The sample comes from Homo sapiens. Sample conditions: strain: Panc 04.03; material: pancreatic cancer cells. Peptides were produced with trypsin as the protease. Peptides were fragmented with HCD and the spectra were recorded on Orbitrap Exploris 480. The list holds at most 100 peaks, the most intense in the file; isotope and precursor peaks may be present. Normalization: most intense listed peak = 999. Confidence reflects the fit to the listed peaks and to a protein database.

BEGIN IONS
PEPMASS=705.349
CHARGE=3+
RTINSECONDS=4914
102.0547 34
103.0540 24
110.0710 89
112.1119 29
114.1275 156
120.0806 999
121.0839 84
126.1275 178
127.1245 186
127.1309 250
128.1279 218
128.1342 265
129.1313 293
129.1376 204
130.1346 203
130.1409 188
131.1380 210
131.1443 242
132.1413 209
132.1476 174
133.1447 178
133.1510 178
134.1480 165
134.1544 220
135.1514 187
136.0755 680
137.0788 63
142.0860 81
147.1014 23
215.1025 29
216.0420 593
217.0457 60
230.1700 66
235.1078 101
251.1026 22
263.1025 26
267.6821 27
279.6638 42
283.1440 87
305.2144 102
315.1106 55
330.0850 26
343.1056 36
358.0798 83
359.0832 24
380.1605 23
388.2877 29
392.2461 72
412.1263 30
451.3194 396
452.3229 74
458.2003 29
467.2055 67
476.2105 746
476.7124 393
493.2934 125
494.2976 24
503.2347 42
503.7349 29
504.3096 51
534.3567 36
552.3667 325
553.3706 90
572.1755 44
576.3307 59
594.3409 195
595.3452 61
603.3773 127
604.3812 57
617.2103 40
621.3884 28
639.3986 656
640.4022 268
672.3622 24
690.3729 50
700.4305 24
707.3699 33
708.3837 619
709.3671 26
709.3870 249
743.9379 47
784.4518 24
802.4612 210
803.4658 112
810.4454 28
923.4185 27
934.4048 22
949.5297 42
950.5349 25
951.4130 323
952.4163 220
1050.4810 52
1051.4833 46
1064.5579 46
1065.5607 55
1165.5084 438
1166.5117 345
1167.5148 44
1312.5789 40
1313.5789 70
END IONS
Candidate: (tmtpro)-STTNY(ph)VDFYSTK(tmtpro)
Certainty: almost certain
Other possibilities: nothing close
Modifications: a TMTpro tag on the N-terminus, phosphorylation on Y5 and a TMTpro tag on K12; Formula: C80[13C]14H143N16[15N]4O32P; Theoretical neutral mass: 2113.0266 Da; Intensity explained: 83%; Bond coverage: 11 of 11; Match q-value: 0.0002; Order not shown by the fragments: none
Fragment ions:
m/z 120.0806: imm(F)
m/z 136.0755: imm(Y)
m/z 639.3986: y3
m/z 708.3837: b4
m/z 216.0420: imm(Y(ph))
m/z 1165.5084: b7
m/z 451.3194: y1
m/z 1166.5117: b7 13C
m/z 552.3667: y2
m/z 951.4130: b5
m/z 129.1313: reporter ion
m/z 640.4022: y3 13C
m/z 128.1342: reporter ion
m/z 127.1309: reporter ion
m/z 709.3870: b4 13C
m/z 131.1443: reporter ion
m/z 134.1544: reporter ion
m/z 952.4163: b5 13C
m/z 128.1279: reporter ion
m/z 802.4612: y4
m/z 131.1380: reporter ion
m/z 132.1413: reporter ion
m/z 129.1376: reporter ion
m/z 130.1346: reporter ion
m/z 594.3409: b3
m/z 130.1409: reporter ion
m/z 135.1514: reporter ion
m/z 127.1245: reporter ion
m/z 126.1275: reporter ion
m/z 133.1510: reporter ion
m/z 133.1447: reporter ion
m/z 132.1476: reporter ion
m/z 134.1480: reporter ion
m/z 493.2934: b2
m/z 803.4658: y4 13C
m/z 305.2144: cleaved tag
m/z 235.1078: DF-CO internal
m/z 553.3706: y2 13C
m/z 121.0839: imm(F) 13C
m/z 358.0798: NY(ph) internal
m/z 452.3229: y1 13C
m/z 392.2461: b1
m/z 137.0788: imm(Y) 13C
m/z 595.3452: b3 13C
m/z 217.0457: imm(Y(ph)) 13C
m/z 576.3307: b3-H2O
m/z 1065.5607: y6 13C
m/z 315.1106: Y(ph)V-CO internal
m/z 1050.4810: b6
m/z 690.3729: b4-H2O
m/z 1051.4833: b6 13C
m/z 1064.5579: y6
m/z 572.1755: NY(ph)VD internal
m/z 1167.5148: b7 13C2
m/z 949.5297: y5
m/z 1312.5789: b8
m/z 534.3567: y2-H2O
m/z 343.1056: Y(ph)V internal
m/z 215.1025: VD internal
m/z 621.3884: y3-H2O
m/z 923.4185: a5
m/z 267.6821: y2-H2O++
m/z 263.1025: DF internal
m/z 330.0850: NY(ph)-CO internal
m/z 950.5349: y5 13C
m/z 359.0832: NY(ph) internal 13C
m/z 784.4518: y4-H2O
m/z 494.2976: b2 13C
m/z 251.1026: YS internal